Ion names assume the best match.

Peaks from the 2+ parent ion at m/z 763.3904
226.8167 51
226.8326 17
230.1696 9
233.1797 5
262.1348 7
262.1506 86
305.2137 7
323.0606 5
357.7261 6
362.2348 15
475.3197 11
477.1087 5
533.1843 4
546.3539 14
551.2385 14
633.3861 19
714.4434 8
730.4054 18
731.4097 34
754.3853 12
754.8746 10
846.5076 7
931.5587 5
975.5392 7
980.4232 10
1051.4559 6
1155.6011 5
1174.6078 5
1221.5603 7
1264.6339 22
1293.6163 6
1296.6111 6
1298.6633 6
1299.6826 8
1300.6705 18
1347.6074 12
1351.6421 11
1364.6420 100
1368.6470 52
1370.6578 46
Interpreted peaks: 262.1506 [y2], 551.2385 [y5], 980.4232 [y9], 1051.4559 [y10], 362.2348 [b1], 475.3197 [b2], 546.3539 [b3], 633.3861 [b4], 846.5076 [b6], 975.5392 [b7], 1264.6339 [b10], 1351.6421 [b11], 714.4434 [b5-H2O], 754.3853 [prec-H2O++], 754.8746 [prec-NH3++], 305.2137 [whole tag]
Plausible peptides:
1. [TMTpro]-GLASVNESSDSR (very high)
PTMs: a TMTpro tag on the N-terminus
Monoisotopic mass: 1524.7705 Da
Error: -2.8 ppm
Cleavages seen: 8 of 11
Protein: Cell wall surface anchor family protein (Bd2582, Q6MK32)
Taxon: Bdellovibrio bacteriovorus
Order not fixed by the main ion series: V5-N6, S8-D10

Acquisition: The sample derives from Bdellovibrio bacteriovorus HD100. The sample: strain: HD100 and K-12 MG1655; material: cell pellet; genotype: wild type; medium: Ca/HEPES buffer. Proteolysis was carried out with trypsin. Instrument for these spectra: Orbitrap Fusion Lumos.